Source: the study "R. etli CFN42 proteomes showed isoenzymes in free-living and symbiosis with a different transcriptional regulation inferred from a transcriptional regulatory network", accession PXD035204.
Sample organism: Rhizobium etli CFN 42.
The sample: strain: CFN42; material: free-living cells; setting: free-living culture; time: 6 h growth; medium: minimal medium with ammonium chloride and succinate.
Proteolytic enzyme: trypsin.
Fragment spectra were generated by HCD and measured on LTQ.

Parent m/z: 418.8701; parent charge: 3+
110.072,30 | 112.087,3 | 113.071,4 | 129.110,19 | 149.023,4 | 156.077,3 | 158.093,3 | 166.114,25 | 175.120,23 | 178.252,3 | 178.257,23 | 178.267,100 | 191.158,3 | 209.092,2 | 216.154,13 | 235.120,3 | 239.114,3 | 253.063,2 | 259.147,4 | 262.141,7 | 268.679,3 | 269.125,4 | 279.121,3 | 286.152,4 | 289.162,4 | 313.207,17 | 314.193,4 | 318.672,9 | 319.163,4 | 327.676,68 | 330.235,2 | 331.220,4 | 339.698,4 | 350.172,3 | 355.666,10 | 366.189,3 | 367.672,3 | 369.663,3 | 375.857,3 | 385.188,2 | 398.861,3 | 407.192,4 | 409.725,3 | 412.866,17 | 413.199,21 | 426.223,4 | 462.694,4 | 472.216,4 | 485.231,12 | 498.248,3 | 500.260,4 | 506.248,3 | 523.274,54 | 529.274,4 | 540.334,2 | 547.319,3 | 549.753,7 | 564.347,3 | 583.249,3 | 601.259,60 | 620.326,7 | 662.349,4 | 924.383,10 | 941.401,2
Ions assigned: 175.120 y1 +R | 331.220 y2 +R | 166.114 y2 2+ | 259.147 y4 2+ +AD | 327.676 y5 2+ +H | 385.188 y6 2+ +D | 485.231 y8 2+ +AE | 375.857 y9 3+ +R | 286.152 b2 +ER | 601.259 b5 +AED | 369.663 b6 2+ +H | 924.383 b8 +AD | 462.694 b8 2+ | 158.093 y1-NH3 | 314.193 y2-NH3 | 500.260 y4-NH3 | 318.672 y5-H2O 2+ | 319.163 y5-NH3 2+ | 269.125 b2-NH3 | 583.249 b5-H2O | 412.866 precursor-H2O 3+ | 413.199 precursor-NH3 3+ | 472.216 RAED internal | 110.072 immonium H | 112.087 immonium R-NH3
Candidate peptides: {"ERAEDHADRR": 0.99}
Modified residues: none
Chemical formula: C48H79N21O19
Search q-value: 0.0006
Residues whose order the peaks leave open: A3-E4, A7-D8